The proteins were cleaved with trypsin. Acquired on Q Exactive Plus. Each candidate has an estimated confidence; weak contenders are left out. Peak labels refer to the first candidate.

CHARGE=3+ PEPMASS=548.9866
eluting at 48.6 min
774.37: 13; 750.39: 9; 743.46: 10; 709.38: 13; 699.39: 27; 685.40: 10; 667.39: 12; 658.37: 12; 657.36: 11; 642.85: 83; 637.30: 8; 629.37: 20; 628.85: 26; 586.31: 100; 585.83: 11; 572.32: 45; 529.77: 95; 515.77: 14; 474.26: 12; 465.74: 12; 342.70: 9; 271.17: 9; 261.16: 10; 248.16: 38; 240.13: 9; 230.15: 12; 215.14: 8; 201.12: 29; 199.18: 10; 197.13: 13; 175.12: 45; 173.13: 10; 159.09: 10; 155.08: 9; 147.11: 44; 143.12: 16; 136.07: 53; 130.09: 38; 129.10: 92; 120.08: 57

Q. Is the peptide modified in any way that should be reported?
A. Nope.

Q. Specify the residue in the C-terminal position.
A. K, that is, lysine.

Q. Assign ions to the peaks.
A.
- 147.11: y1
- 248.16: y2
- 465.74: b7^2
- 529.77: b8^2
- 586.31: b9^2
- 642.85: b10^2
- 699.39: b11^2
- 129.10: y1-H2O
- 130.09: y1-NH3
- 230.15: y2-H2O
- 637.30: b5-NH3
- 750.39: b6-NH3
- 197.13: int LT-H2O
- 215.14: int LT
- 136.07: imm Y

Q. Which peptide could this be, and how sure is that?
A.
  DRRPELYQILLTK: confident

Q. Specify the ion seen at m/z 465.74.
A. m/z 465.74 is due to b7^2, that is, the first 7 residues (DRRPELY), charge 2+.

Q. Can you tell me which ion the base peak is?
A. The ion observed at m/z 586.31 is b9^2. It represents the first 9 residues (DRRPELYQI), charge 2+.

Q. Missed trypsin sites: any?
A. 1: after R2.